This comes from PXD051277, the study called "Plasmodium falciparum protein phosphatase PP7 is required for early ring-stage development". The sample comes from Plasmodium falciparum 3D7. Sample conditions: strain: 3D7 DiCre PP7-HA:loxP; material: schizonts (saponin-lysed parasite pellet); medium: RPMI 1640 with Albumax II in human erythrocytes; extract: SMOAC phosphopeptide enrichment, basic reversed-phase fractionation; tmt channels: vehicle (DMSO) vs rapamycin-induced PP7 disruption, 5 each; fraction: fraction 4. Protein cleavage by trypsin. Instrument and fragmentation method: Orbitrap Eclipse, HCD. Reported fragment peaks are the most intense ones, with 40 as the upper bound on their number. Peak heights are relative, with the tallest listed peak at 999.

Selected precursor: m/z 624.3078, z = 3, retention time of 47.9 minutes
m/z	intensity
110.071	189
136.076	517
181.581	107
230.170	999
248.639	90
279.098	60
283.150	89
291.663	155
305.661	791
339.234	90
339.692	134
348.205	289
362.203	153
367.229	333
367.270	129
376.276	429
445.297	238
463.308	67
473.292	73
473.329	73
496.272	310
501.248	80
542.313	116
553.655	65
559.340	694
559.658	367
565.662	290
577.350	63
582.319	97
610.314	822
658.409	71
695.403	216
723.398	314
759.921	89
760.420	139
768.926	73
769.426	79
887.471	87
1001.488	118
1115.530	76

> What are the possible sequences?
(+229.16)-HENIYDNVNS(+79.97)K(+229.16)
Estimated confidence: confident

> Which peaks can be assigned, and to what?
y_1 376.276
b_1 367.229
b_2 496.272
b_2^2 248.639
b_3 610.314
b_3^2 305.661
b_4 723.398
b_4^2 362.203
b_6 1001.488
b_6^2 501.248
b_7 1115.530
y_2-H3PO4 445.297
y_3-H3PO4 559.340
y_4-H3PO4 658.409
y_6-H3PO4 887.471
a_1 339.234
a_3 582.319
a_4 695.403
internal YD 279.098
H immonium 110.071
Y immonium 136.076
cleaved tag 230.170

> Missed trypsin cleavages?
No.

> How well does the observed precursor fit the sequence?
That is an error of -0.6 ppm, since the calculated m/z is 624.3082.

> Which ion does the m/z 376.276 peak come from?
m/z 376.276: y_1, the last residue (K), charge 1+.